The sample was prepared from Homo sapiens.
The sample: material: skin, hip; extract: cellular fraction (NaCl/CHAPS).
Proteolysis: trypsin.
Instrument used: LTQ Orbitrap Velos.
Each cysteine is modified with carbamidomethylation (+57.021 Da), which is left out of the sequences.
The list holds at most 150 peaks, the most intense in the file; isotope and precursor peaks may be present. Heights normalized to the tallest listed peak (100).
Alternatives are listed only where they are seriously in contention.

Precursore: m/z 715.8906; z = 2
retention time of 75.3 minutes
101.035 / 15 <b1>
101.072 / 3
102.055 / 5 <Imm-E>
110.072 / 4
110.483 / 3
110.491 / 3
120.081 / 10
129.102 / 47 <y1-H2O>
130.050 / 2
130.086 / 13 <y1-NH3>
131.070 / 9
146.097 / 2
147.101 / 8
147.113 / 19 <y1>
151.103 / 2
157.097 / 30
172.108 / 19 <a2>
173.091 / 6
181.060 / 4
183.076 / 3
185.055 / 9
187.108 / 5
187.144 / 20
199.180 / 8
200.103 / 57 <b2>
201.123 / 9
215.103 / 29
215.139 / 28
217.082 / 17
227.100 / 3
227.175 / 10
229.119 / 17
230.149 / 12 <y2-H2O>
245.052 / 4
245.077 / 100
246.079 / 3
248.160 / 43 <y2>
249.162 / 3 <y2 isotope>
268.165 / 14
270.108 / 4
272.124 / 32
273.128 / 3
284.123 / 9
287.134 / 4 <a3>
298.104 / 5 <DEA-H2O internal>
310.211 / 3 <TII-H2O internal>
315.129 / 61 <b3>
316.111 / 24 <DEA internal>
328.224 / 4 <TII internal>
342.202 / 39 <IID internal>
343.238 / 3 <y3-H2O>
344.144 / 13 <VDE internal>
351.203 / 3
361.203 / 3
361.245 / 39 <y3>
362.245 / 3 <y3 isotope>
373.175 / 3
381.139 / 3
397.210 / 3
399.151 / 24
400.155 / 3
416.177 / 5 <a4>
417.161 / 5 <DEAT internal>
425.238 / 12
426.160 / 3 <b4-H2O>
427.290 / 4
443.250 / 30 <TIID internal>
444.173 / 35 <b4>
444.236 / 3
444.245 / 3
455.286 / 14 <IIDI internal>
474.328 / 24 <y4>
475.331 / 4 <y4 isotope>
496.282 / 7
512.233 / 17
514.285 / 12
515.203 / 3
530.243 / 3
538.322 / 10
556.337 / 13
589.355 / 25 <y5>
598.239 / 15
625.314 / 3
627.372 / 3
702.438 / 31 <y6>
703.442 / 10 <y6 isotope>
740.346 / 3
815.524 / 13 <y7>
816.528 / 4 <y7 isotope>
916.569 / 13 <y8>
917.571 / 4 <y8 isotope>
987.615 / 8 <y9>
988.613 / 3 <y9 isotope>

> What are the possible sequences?
(+43.01)-GVDEATIIDILTK
Certainty: 85%